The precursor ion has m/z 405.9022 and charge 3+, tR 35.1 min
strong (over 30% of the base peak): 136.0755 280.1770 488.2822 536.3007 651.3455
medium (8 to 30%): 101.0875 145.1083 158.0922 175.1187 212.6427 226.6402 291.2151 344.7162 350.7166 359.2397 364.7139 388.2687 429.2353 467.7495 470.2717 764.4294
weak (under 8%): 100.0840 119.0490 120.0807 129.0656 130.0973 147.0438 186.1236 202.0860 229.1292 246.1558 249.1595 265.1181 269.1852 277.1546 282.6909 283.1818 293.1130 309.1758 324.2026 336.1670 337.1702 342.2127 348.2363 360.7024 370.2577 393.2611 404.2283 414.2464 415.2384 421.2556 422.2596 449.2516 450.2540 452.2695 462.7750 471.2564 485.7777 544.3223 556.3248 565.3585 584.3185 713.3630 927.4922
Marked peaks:
- 175.1187: y1 +R
- 246.1558: y2 +A
- 488.2822: y4 +LE
- 364.7139: b4 2+
- 421.2556: b5 2+ +L
- 485.7777: b6 2+ +E
- 158.0922: y1-NH3
- 229.1292: y2-NH3
- 470.2717: y4-H2O
- 471.2564: y4-NH3
- 145.1083: tag ion
Plausible peptides:
* [+144.1021]-RQE[+57.0215]LLEAR (55%)
* anything else (45%)
Observed mass: 1214.685 Da

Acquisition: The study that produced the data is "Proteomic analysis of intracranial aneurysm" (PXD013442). The material is from Homo sapiens. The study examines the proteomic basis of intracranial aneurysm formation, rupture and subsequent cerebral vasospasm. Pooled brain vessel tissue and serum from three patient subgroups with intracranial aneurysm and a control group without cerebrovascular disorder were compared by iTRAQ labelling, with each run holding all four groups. Recorded for this sample: material: brain vessel tissue; groups in itraq mix: control and three intracranial aneurysm subgroups (pooled). The proteins underwent trypsin digestion. The mass spectrometer used was LTQ Orbitrap, with HCD as the fragmentation method.